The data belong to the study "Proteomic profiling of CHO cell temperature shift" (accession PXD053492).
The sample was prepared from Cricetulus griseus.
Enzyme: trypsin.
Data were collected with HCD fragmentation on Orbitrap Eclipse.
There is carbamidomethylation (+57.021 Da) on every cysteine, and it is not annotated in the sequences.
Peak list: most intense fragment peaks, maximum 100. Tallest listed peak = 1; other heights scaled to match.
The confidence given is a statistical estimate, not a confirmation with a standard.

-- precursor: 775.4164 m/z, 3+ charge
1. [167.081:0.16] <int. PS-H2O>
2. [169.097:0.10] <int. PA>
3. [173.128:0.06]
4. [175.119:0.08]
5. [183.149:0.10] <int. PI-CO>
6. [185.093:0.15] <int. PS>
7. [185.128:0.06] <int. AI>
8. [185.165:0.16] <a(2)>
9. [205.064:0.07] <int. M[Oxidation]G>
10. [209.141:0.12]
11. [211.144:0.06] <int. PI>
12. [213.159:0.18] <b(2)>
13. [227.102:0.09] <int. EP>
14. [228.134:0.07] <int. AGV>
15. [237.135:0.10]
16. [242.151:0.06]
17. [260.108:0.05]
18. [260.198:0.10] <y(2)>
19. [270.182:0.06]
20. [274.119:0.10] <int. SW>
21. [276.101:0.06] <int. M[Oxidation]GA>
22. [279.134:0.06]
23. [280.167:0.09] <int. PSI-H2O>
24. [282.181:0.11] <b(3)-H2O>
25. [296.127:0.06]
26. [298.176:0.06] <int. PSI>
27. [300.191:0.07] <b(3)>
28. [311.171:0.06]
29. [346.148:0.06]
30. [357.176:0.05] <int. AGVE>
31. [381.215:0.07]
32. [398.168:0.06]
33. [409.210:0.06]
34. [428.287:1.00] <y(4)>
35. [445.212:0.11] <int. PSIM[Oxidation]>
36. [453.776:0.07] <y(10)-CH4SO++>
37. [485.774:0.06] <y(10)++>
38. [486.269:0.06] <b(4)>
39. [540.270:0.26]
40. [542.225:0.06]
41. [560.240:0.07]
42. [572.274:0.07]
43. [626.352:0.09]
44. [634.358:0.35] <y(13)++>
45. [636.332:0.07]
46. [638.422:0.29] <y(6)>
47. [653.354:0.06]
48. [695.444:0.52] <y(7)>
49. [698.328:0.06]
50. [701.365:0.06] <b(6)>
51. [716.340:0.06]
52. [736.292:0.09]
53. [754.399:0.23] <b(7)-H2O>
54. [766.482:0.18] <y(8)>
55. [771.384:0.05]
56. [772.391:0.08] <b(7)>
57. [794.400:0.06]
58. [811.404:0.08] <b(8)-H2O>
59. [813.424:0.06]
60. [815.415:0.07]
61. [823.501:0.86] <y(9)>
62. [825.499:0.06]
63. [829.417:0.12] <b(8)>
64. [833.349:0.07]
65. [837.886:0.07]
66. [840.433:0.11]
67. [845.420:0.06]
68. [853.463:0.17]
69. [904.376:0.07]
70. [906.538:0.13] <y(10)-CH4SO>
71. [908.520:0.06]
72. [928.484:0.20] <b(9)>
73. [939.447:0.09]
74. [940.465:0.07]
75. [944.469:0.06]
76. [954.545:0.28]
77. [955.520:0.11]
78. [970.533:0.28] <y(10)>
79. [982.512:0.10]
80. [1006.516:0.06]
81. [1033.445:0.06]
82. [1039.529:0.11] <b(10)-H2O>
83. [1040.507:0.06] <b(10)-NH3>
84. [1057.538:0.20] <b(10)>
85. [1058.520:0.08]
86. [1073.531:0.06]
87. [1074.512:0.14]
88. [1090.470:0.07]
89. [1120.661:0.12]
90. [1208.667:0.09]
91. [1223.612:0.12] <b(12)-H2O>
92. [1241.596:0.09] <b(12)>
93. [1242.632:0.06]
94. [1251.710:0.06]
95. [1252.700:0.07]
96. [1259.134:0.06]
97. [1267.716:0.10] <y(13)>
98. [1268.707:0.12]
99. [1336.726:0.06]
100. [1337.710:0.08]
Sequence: IVSWSQAGVEPSIM[Oxidation]GAGPIPAIK
Chance of being right: 0.99
Molecular formula: C105H170N26O31S
Theoretical neutral mass: 2323.2246 Da
Precursor error: +1.2 ppm
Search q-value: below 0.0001
Protein match: Acetyl-CoA acetyltransferase, cytosolic (LOC100760000, G3HGP4)
Position in protein: 280-302
Species: Cricetulus griseus
Residues whose order the peaks leave open: I1-V2, S5-Q6, P11-S12, P18-I19, P20-A21, I22-K23